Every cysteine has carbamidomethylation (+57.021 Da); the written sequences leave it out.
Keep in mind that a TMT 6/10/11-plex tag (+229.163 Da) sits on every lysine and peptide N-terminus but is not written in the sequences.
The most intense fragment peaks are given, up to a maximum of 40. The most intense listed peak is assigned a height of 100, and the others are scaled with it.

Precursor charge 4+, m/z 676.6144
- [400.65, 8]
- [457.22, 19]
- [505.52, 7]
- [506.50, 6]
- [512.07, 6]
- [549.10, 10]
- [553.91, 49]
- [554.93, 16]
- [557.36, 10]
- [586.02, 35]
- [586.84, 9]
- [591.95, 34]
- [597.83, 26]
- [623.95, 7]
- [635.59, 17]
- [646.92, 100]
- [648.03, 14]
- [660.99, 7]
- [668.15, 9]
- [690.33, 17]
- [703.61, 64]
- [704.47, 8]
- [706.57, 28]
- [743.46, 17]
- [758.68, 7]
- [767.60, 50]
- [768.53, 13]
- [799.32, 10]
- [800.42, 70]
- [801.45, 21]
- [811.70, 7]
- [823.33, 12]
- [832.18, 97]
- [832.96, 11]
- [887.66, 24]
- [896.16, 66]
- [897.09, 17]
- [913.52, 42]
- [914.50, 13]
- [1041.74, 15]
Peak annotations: b5++ at 400.65 | y8++ at 505.52 | y12+++ at 512.07 | y9++ at 553.91 | b3 at 557.36 | b8++ at 586.02 | y14+++ at 597.83 | y15+++ at 635.59 | y10++ at 646.92 | y11++ at 703.61 | b10++ at 706.57 | b4 at 743.46 | y12++ at 767.60 | b11++ at 799.32 | b5 at 800.42 | b5 isotope at 801.45 | b18+++ at 811.70 | y13++ at 832.18 | y14++ at 896.16 | b6 at 913.52 | b6 isotope at 914.50 | b7 at 1041.74
Best candidate: VLDWGLQEQLWPHMEALRPR - confident, 99%
Mass error: -1.2 ppm
Share of listed intensity explained: 76%
Bonds covered: 11 of 19
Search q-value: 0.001
Stretches of unproven order: V1-D3, H13-R18, P19-R20

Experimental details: Sample: Homo sapiens. The proteins had been digested by trypsin. Mass spectrometer Orbitrap Fusion, fragmentation CID. Fragments were measured at unit resolution, so match them within 0.5 m/z.